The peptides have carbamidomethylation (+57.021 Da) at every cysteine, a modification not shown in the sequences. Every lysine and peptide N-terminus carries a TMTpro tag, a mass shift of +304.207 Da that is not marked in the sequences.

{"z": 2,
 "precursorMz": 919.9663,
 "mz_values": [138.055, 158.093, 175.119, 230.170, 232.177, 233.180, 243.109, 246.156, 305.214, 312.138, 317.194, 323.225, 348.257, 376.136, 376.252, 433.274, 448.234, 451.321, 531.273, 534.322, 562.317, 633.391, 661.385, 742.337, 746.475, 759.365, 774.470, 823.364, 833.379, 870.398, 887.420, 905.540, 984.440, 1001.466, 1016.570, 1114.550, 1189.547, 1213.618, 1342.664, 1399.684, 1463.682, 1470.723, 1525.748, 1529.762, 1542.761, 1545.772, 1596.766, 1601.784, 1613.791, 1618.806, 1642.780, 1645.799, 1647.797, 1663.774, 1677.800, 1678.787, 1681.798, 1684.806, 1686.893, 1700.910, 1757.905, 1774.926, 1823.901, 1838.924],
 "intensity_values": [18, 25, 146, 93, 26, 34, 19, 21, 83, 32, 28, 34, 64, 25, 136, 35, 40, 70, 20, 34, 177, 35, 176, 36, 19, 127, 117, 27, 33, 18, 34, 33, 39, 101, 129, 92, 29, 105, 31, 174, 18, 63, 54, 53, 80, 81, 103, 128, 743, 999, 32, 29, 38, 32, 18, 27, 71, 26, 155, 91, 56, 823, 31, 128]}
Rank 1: AGEVINQPM(ox)MMAAR
Assignment confidence: 55%
Other candidates: AGEVINQPMM(ox)MAAR - 40%
The peaks do not settle the modification site.
Protein: Vinculin (VCL, P18206)
Measured neutral mass: 1837.918 Da
Ions assigned (top candidate): 175.119 [y1], 246.156 [y2], 317.194 [y3], 448.234 [y4], 823.364 [y7], 1463.682 [y13], 376.252 [b1], 433.274 [b2], 562.317 [b3], 661.385 [b4], 774.470 [b5], 1016.570 [b7], 158.093 [y1-NH3], 759.365 [y7-CH4SO], 887.420 [y8-CH4SO], 1001.466 [y9-CH4SO], 1114.550 [y10-CH4SO], 1213.618 [y11-CH4SO], 1342.664 [y12-CH4SO], 1399.684 [y13-CH4SO], 1647.797 [b13-NH3], 348.257 [a1], 534.322 [a3], 633.391 [a4], 746.475 [a5], 1838.924 [precursor], 305.214 [intact tag]

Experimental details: Organism(s): Homo sapiens. The proteins had been digested by trypsin. Data acquired on Q Exactive HF-X. Peaks come from MaxQuant's processed lists, in which most multiply charged fragments are given as 1+.